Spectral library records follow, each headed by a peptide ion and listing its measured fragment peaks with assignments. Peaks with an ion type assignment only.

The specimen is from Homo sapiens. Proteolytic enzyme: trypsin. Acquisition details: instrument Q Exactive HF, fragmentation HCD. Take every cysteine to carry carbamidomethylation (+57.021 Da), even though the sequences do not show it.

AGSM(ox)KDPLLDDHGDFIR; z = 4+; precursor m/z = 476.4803
110.0724 57 H immonium
120.0820 59 F immonium
158.0935 30 y_1-NH3
175.1202 98 y_1
372.6963 54 y_6++
430.2091 44 y_7++
435.2770 40 y_3
478.7137 23 y_8-H2O++
487.7222 68 y_8++
544.2640 88 y_9++
606.2554 42 b_6
607.3250 100 y_5
649.3335 29 y_11++
744.3740 42 y_6
859.4080 23 y_7
974.4422 42 y_8
Probability correct: 99%

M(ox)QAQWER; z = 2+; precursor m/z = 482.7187
112.0885 6 R-NH3 immonium
158.0936 9 y_1-NH3
159.0935 7 W immonium
175.1201 80 y_1
200.1054 5 int QA
212.1063 12 b_2-CH4SO
259.0786 11 b_2-NH3
276.1043 15 b_2
283.1437 8 b_3-CH4SO
304.1662 24 y_2
347.1404 10 b_3
450.7256 6 precursor-CH4SO++
490.2450 39 y_3
600.2945 7 y_4-H2O
601.2780 22 y_4-NH3
618.3047 45 y_4
689.3380 100 y_5
800.3762 40 y_6-NH3
817.4096 27 y_6
Probability correct: 99%

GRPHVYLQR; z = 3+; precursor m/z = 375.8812
110.0724 15 H immonium
136.0770 24 Y immonium
158.0939 6 y_1-NH3
175.1203 63 y_1
197.1061 10 b_2-NH3
214.1313 11 b_2
224.6251 28 b_4++
235.1208 5 int PH
274.1619 8 b_5++
286.1544 11 y_2-NH3
303.1814 13 y_2
399.2360 5 y_3-NH3
403.2299 5 b_7-H2O++
416.2639 38 y_3
420.2507 20 a_4
448.2442 100 b_4
519.3170 8 a_5
547.3120 12 b_5
562.3034 5 y_4-NH3
579.3277 88 y_4
678.3965 19 y_5
Probability correct: 99%

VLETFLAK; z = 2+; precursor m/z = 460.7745
120.0821 19 F immonium
129.1035 11 y_1-H2O
147.1139 17 y_1
185.1660 100 a_2
200.1414 5 y_2-H2O
213.1608 19 b_2
218.1513 19 y_2
331.2358 12 y_3
344.1855 5 int LET
360.1572 19 int ETF-H2O
378.1689 19 int ETF
478.3062 9 y_4
491.2539 12 int LETF
579.3492 21 y_5
690.3861 11 y_6-H2O
708.3945 55 y_6
821.4781 28 y_7
Probability correct: 99%